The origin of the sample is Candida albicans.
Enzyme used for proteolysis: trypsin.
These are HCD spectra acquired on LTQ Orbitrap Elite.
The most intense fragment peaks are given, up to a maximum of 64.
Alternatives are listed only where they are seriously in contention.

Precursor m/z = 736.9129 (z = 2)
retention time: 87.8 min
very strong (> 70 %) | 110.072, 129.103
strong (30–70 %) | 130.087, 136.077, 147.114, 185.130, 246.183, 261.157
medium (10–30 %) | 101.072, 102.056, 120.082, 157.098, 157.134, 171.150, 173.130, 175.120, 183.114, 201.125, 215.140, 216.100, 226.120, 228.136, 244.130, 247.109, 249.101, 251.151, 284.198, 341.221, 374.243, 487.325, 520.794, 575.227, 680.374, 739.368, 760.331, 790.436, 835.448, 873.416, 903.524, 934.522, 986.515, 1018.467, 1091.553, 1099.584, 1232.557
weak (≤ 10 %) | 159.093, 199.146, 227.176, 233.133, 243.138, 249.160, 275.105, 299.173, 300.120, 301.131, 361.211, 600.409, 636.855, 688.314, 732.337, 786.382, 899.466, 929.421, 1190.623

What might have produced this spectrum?
ISSGDYHLLLLNK 0.99

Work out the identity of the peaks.
129.103 [y1-H2O], 110.072 [imm(H)], 147.114 [y1], 136.077 [imm(Y)], 261.157 [y2], 130.087 [y1-NH3], 341.221 [int LLN], 173.130 [a2], 201.125 [b2], 873.416 [b8], 374.243 [y3], 680.374 [y12^2], 183.114 [b2-H2O], 760.331 [b7], 1099.584 [b10], 244.130 [y2-NH3], 487.325 [y4], 636.855 [y11^2], 600.409 [y5], 732.337 [a7]

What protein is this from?
Uncharacterized protein (CAALFM_C102490CA, Q5AIB5), residues 353 to 365.

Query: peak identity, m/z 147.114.
The peak at m/z 147.114 belongs to y1, i.e. the last residue (K), charge 1+.

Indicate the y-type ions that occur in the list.
y1, y2, y3, y4, y5, y11 and y12.

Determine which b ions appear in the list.
b2, b7, b8 and b10.